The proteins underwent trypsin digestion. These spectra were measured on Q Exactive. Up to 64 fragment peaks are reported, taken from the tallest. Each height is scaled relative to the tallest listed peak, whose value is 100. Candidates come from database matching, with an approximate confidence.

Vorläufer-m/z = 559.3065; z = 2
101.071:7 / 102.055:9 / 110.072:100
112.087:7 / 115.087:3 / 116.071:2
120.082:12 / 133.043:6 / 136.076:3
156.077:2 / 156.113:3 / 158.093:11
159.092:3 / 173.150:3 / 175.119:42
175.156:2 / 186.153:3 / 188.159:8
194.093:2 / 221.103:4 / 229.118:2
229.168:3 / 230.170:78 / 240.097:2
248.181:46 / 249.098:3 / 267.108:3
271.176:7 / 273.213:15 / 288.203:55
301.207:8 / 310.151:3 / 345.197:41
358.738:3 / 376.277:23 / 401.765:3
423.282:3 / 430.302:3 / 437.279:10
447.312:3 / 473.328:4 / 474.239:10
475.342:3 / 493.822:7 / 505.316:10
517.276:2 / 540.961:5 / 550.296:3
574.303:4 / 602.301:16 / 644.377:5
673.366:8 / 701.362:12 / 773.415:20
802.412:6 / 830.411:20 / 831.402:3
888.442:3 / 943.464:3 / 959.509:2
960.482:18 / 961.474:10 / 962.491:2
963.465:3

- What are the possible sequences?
  (tmt)-N(deam)EQVEIR
Match confidence: 0.99

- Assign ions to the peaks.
  101.071 [imm Q], 102.055 [imm E], 112.087 [imm R-NH3], 158.093 [y1-NH3], 175.119 [y1], 230.170 [intact tag], 271.176 [y2-NH3], 288.203 [y2], 345.197 [b1], 474.239 [b2], 550.296 [precursor-H2O^2+], 574.303 [a3], 602.301 [b3], 644.377 [y5], 701.362 [b4], 773.415 [y6], 802.412 [a5], 830.411 [b5]

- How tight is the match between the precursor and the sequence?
  Theoretical m/z 559.3062; mass error +0.6 ppm.